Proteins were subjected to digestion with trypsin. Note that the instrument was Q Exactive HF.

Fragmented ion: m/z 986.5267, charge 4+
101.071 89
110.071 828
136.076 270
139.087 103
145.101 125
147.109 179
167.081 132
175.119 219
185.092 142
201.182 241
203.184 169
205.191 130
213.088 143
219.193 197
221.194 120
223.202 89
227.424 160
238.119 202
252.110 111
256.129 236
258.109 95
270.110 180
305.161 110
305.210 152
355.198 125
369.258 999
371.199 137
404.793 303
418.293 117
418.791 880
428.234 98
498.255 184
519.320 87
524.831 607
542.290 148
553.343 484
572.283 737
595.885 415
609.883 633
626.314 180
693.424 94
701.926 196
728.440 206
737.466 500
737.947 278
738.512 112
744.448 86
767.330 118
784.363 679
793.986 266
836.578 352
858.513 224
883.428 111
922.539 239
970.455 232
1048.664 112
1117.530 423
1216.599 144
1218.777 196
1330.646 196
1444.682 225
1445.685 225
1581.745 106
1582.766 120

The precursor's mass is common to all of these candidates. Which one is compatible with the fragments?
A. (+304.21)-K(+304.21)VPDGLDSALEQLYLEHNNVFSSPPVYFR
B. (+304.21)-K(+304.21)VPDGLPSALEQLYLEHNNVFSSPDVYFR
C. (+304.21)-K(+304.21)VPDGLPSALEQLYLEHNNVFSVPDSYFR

Answer: C ((+304.21)-K(+304.21)VPDGLPSALEQLYLEHNNVFSVPDSYFR).

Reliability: confident
Peak annotations:
* 369.258 = b1^2
* 418.791 = b2^2
* 110.071 = imm. H
* 572.283 = y4
* 784.363 = y6
* 609.883 = b6^2
* 524.831 = b4^2
* 553.343 = b5^2
* 1117.530 = y9
* 836.578 = b2
* 136.076 = imm. Y
* 793.986 = b10^2
* 922.539 = b12^2
* 256.129 = int PSA
* 970.455 = y8
* 1445.685 = y12 iso1
* 1444.682 = y12
* 858.513 = b11^2
* 175.119 = y1
* 728.440 = b9-18^2
* 238.119 = int PSA-18
* 1218.777 = b6
* 701.926 = b8^2
* 1330.646 = y11
* 498.255 = int PSALE
* 626.314 = int PSALEQ
* 270.110 = int PDG
* 305.210 = tag ion
* 1216.599 = y10
* 213.088 = int PD
* 185.092 = int PS
* 167.081 = int PS-18
* 355.198 = int GLPS
* 767.330 = y6-17
* 1048.664 = b4
* 252.110 = int HN
* 883.428 = y7
* 305.161 = y2-17
* 1581.745 = y13
* 258.109 = int EQ
* 693.424 = b8-17^2
* 101.071 = imm. Q